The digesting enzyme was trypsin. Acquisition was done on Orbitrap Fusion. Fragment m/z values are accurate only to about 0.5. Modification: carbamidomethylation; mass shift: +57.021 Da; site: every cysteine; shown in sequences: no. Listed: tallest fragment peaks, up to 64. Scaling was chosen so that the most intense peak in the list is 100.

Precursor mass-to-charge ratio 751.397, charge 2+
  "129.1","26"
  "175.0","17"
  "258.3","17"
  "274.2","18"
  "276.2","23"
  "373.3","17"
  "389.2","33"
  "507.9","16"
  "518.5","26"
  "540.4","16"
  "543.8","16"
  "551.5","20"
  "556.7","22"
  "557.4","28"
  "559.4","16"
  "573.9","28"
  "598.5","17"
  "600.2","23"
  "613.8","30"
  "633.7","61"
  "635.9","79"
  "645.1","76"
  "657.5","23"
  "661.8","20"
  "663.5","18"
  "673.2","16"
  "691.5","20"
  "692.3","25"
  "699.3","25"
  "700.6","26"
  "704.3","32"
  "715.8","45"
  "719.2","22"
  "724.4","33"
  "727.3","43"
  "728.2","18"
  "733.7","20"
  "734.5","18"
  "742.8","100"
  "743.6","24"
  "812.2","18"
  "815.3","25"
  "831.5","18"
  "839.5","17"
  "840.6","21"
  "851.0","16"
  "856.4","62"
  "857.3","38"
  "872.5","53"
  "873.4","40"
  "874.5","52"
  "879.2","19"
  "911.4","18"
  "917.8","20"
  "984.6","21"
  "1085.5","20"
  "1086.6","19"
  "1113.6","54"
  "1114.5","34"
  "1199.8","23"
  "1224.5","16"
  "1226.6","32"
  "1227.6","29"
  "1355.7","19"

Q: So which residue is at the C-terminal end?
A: The residue is lysine (K).

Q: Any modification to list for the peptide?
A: No.

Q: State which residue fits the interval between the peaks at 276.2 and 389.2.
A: The step is 113.0; leucine or isoleucine (L/I) has residue mass 113.1 and matches it.

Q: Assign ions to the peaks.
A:
742.8	precursor-H2O++
856.4	b7+
1113.6	b9+
727.3	b6+
857.3	b7+ isotope
1114.5	b9+ isotope
389.2	y3+
1226.6	b10+
1227.6	b10+ isotope
557.4	b9++
129.1	a1+ or y1-H2O+
518.5	y4+
276.2	y2+
984.6	b8+
1355.7	b11+
728.2	b6+ isotope
839.5	b7-NH3+
598.5	b5+

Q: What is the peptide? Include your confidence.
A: {"RLAEQEEKELEK": "high"}

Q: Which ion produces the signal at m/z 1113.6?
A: m/z: 1113.6 | Ion: b9+ | Description: the first 9 residues (RLAEQEEKE), charge 1+

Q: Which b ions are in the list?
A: b5, b6, b7, b8, b9, b10 and b11.

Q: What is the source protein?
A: Coiled-coil domain-containing protein (AXX17_At1g16980, A0A178WLE6), residues 71 to 82 (not unique: other genes encoding it, 3).